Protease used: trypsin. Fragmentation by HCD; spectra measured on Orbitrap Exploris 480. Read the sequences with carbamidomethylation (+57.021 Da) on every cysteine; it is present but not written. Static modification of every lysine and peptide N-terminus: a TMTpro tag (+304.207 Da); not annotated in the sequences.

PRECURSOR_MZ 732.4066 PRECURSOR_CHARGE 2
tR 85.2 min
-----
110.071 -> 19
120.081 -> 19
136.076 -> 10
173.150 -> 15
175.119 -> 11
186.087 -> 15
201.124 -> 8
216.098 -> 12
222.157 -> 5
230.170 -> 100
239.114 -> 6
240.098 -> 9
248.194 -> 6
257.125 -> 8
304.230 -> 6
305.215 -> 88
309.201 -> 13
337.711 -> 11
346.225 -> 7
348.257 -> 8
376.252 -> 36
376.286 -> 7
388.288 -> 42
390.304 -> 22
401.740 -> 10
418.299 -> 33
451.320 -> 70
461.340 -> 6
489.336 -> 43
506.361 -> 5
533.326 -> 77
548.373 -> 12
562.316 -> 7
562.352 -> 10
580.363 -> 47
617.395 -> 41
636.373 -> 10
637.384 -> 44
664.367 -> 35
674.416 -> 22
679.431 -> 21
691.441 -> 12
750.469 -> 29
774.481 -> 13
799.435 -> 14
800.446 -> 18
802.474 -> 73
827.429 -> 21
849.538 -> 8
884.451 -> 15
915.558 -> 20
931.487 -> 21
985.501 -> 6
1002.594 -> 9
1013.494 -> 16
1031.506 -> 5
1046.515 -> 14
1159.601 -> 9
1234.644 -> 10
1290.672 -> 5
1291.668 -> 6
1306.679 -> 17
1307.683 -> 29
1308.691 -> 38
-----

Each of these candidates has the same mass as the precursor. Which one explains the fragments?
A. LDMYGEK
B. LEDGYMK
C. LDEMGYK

(A)
How many b and y ions does each candidate match? 12 for A, 4 for B and 6 for C.

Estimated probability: 99%
Labelled peaks: immonium Y (136.076), whole tag (305.215), a1+ (390.304), b1+ (418.299), y1+ (451.320), b2+ (533.326), y2-H2O+ (562.352), y2+ (580.363), a3+ (636.373), y3+ (637.384), b3+ (664.367), a4+ (799.435), y4+ (800.446), b4+ (827.429), b5+ (884.451), y5+ (931.487), a6+ (985.501), b6+ (1013.494), y6+ (1046.515)